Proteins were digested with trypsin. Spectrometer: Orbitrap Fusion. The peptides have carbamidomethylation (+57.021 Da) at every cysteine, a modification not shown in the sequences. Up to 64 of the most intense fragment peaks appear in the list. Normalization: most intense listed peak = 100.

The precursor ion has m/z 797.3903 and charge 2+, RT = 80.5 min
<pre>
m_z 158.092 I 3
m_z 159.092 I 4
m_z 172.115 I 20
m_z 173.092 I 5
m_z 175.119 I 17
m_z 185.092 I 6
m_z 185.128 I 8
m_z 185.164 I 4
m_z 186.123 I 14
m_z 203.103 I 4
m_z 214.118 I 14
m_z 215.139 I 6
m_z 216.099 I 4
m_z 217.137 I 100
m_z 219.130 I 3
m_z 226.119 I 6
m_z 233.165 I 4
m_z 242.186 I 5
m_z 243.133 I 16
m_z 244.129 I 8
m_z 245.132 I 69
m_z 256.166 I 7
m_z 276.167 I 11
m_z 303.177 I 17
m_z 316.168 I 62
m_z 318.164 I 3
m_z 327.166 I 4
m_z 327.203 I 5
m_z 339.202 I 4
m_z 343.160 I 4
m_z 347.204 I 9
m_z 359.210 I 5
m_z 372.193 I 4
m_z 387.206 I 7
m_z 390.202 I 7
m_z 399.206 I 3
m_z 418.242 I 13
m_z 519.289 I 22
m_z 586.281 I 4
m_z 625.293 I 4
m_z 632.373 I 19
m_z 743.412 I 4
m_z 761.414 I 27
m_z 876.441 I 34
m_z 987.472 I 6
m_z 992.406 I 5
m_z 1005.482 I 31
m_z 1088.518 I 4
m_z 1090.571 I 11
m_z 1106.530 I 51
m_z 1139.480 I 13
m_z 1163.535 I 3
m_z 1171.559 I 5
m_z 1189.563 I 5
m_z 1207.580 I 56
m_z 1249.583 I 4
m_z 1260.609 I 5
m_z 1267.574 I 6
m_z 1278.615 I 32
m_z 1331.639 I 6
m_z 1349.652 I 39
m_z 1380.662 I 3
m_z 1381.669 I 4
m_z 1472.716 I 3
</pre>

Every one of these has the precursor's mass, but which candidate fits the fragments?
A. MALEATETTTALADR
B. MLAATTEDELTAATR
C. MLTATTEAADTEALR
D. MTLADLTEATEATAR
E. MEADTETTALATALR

Answer: B (MLAATTEDELTAATR). How many b and y ions match? 3 for A, 16 for B, 3 for C, 3 for D and 1 for E.

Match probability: 0.99
Peak assignments: y1-NH3 (158.092); int(AT) (173.092); y1 (175.119); int(TT-H2O) (185.092); int(LA) (185.128); int(TT) (203.103); int(LT) (215.139); a2 (217.137); int(AAT-H2O) (226.119); int(EL) (243.133); int(AAT) (244.129); b2 (245.132); int(LAA) (256.166); y2 (276.167); b3 (316.168); y3 (347.204); a4 (359.210); b4 (387.206); y4 (418.242); y5 (519.289); y6 (632.373); y7 (761.414); y8 (876.441); y9-H2O (987.472); y9 (1005.482); y10-H2O (1088.518); y10 (1106.530); y11-H2O (1189.563); y11 (1207.580); y12-H2O (1260.609); y12 (1278.615); y13-H2O (1331.639); y13 (1349.652)